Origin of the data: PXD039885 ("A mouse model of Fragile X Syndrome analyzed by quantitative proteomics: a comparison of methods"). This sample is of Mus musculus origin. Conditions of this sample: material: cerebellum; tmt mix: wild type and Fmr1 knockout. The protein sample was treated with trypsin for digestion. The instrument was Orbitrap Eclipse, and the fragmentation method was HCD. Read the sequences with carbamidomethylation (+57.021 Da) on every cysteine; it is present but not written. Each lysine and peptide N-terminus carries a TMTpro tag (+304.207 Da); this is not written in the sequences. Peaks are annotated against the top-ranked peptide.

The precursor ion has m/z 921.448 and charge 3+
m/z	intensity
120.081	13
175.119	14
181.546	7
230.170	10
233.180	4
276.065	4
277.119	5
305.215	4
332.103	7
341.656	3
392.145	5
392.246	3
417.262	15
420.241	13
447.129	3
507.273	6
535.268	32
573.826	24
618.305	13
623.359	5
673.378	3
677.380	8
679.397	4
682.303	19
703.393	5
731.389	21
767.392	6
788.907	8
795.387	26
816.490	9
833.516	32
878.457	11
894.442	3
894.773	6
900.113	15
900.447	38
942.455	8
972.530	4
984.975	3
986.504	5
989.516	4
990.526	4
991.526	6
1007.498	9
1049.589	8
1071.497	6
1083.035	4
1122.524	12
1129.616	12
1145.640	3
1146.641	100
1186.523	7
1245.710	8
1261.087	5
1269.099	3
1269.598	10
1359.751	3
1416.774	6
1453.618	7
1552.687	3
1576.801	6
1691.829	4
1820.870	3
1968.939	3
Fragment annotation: y1 +R at 175.119 | y4 +PKE at 833.516 | y4^2 at 417.262 | y6 +SE at 1049.589 | y7 +P at 1146.641 | y7^2 at 573.826 | y8 +V at 1245.710 | y8^2 at 623.359 | y9 +N at 1359.751 | y10 +G at 1416.774 | y11 +C at 1576.801 | y11^2 at 788.907 | y12 +D at 1691.829 | y13 +E at 1820.870 | b1 +D at 420.241 | b2 +D at 535.268 | b3 +M(ox) at 682.303 | b4 +I at 795.387 | b5 +F at 942.455 | b6 +E at 1071.497 | b7 +D at 1186.523 | y4-17 at 816.490 | y7-17 at 1129.616 | b3-64 at 618.305 | b4-64 at 731.389 | b5-64 at 878.457 | b6-64 at 1007.498 | b7-64 at 1122.524 | b10-64 at 1453.618 | b11-64 at 1552.687 | a1 at 392.246 | a2 at 507.273 | a4 at 767.392 | prec-64^3 at 900.113 | int DC at 276.065 | int FE at 277.119 | int CGN at 332.103 | int FED at 392.145 | int DCGN at 447.129 | int PSEPKE at 972.530 | imm. F at 120.081 | whole tag at 305.215 | prec-64^3 M+1 at 900.447
Sequence: DDM(ox)IFEDCGNVPSEPKER - 99%
PTMs: oxidation on M3
Calculated mass: 2761.3184 Da
Share of listed intensity explained: 85%
Backbone bonds with an ion: 14 of 17
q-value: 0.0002
Protein's organism: Mus musculus
Residues whose order the peaks leave open: S13-E14, P15-E17